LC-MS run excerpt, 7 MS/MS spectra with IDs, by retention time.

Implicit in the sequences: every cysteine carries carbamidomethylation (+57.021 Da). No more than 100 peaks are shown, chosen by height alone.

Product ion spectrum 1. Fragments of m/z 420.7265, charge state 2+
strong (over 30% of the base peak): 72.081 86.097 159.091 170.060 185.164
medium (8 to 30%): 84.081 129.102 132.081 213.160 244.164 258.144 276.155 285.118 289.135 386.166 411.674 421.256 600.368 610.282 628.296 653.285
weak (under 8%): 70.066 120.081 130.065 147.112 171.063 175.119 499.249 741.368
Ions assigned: 72.08 (V immonium); 86.10 (L/I immonium); 185.16 (a2); 213.16 (b2); 285.12 (y2); 386.17 (y3); 499.25 (y4); 610.28 (y5-18); 628.30 (y5); 741.37 (y6)
Proposed peptides:
- VLELTHE [firm]
Formula: C37H61N9O13 | Monoisotopic mass: 839.4389 Da | Matched intensity: 57% | Backbone bonds with an ion: 5 of 6 | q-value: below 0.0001

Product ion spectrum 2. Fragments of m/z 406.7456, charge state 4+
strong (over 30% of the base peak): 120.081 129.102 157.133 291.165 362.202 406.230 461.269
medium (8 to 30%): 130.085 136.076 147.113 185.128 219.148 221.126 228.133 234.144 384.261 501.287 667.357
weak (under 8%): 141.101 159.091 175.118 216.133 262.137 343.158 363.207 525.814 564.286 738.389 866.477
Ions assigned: 129.10 (y1-18); 130.09 (y1-17); 147.11 (y1); 157.13 (a2); 185.13 (b2); 216.13 (y2-18); 228.13 (internal VAG); 234.14 (y2); 291.17 (y3); 362.20 (y4); 363.21 (y4 isotope); 384.26 (b4); 461.27 (y5); 525.81 (b11^2+)
Proposed peptides:
- ALKAPAKPMAAIVAGSK [firm]
Formula: C73H130N20O19S | Monoisotopic mass: 1622.9542 Da | Matched intensity: 68% | Backbone bonds with an ion: 8 of 16 | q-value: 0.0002

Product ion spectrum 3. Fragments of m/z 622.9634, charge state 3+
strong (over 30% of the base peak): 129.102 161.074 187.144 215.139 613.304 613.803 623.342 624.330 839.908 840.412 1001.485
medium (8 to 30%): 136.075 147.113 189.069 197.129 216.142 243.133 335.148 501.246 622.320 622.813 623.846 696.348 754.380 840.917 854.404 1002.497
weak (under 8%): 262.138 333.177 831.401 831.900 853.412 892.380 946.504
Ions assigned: 129.10 (y1-18); 136.08 (Y immonium); 147.11 (y1); 161.07 (a2); 189.07 (b2); 262.14 (y2); 333.18 (y3); 501.25 (internal HLYS); 696.35 (y6); 754.38 (y13^2+); 831.40 (y15-17^2+); 831.90 (y15-17^2+ isotope); 839.91 (y15^2+); 840.41 (y15^2+ isotope); 840.92 (y15^2+ 2nd isotope); 946.50 (y8)
Proposed peptides:
- GMGNGDNFKHLYSLADK [good]
Formula: C81H123N23O26S | Monoisotopic mass: 1865.8730 Da | Matched intensity: 42% | Backbone bonds with an ion: 7 of 16 | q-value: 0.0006

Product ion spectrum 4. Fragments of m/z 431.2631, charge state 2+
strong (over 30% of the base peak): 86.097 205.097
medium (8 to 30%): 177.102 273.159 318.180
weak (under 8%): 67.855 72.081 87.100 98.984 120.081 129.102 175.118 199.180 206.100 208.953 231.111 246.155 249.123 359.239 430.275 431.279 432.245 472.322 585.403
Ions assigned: 86.10 (L/I immonium); 87.10 (L/I immonium isotope); 120.08 (F immonium); 175.12 (y1); 246.16 (y2); 249.12 (a2); 359.24 (y3); 472.32 (y4); 585.40 (y5)
Proposed peptides:
- EFLLLAR [firm]
Formula: C41H68N10O10 | Monoisotopic mass: 860.5120 Da | Matched intensity: 49% | Backbone bonds with an ion: 5 of 6 | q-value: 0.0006

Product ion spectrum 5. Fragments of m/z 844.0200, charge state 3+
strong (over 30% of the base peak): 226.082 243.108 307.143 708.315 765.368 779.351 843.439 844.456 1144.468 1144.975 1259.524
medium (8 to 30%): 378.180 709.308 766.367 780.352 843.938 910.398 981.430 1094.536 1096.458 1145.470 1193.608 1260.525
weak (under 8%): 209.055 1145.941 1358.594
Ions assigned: 226.08 (b2-17); 243.11 (b2); 307.14 (y2); 378.18 (y3); 708.32 (y6); 779.35 (y7); 780.35 (y7 isotope); 910.40 (y8); 981.43 (y9); 1096.46 (y10); 1144.47 (y20^2+); 1144.98 (y20^2+ isotope); 1145.47 (y20^2+ 2nd isotope); 1259.52 (y11); 1260.53 (y11 isotope); 1358.59 (y12)
Proposed peptides:
- NQGQEDFSHEVYDAMAGCLACK [good]
Formula: C104H156N30O38S3 | Monoisotopic mass: 2529.0359 Da | Matched intensity: 64% | Backbone bonds with an ion: 10 of 21 | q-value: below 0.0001

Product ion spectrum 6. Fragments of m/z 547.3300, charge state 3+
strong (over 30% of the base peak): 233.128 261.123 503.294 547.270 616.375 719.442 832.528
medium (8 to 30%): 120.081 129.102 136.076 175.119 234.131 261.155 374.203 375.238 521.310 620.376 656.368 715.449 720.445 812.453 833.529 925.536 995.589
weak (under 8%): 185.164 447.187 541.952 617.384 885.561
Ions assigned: 175.12 (y1); 375.24 (y3); 503.29 (y4); 616.38 (y5); 617.38 (y5 isotope); 656.37 (b6); 715.45 (y6); 812.45 (b8); 885.56 (y8); 925.54 (b9)
Proposed peptides:
- KLDAEVVGLVLQSIR [firm]
Formula: C73H130N20O22 | Monoisotopic mass: 1638.9669 Da | Matched intensity: 27% | Backbone bonds with an ion: 8 of 14 | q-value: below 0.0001

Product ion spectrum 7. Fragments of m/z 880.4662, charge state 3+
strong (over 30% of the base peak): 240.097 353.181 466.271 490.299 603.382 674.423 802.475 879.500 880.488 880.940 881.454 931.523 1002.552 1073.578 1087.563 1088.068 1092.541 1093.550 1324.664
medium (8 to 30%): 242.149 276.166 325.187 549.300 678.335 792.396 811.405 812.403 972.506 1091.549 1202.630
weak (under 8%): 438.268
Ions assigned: 240.10 (b2); 242.15 (internal QL); 276.17 (y2); 325.19 (a3); 353.18 (b3); 438.27 (a4); 466.27 (b4); 490.30 (y4); 549.30 (b5-18); 603.38 (y5); 674.42 (y6); 678.34 (b6-18); 802.48 (y7); 931.52 (y8); 972.51 (y19^2+); 1002.55 (y9); 1073.58 (y10); 1087.56 (y21^2+); 1088.07 (y21^2+ isotope); 1202.63 (y11); 1324.66 (b13)
Proposed peptides:
- [Gln->pyro-Glu]-QQLITEGTAAKAELEAAEQALTLTR [firm]
Formula: C113H191N31O41 | Monoisotopic mass: 2638.3814 Da | Matched intensity: 67% | Backbone bonds with an ion: 14 of 24 | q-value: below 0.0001

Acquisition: Source organism: Pseudomonas putida KT2440. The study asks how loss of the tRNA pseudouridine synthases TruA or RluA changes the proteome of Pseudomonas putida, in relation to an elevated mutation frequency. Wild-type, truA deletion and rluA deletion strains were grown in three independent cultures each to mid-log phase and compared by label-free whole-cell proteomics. Recorded for this sample: strain: PaW85 (KT2440 isogenic); material: whole cells; genotype: rluA deletion; medium: M9 glucose + casamino acids; time: mid-log phase. Peptides were produced with trypsin as the protease. Instrument: LTQ Orbitrap XL.